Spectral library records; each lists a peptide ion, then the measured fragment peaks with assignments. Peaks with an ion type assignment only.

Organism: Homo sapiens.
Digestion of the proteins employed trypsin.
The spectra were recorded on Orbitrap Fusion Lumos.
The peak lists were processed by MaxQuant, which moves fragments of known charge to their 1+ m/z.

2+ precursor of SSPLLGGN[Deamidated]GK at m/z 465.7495
84.08 312 "imm. K-NH3"
86.10 710 "imm. L/I"
129.10 664 "y1-H2O"
130.09 284 "y1-NH3"
147.08 324 "a2"
147.11 380 "y1"
175.07 135 "b2"
187.11 332 "y2-NH3"
204.13 528 "y2"
254.11 90 "b3-H2O"
319.16 156 "y3"
324.23 78 "PLL internal"
376.18 81 "y4"
378.72 160 "y8++"
433.21 710 "y5"
546.29 999 "y6"
659.37 524 "y7"
756.43 147 "y8"
Match confidence: very high, 98%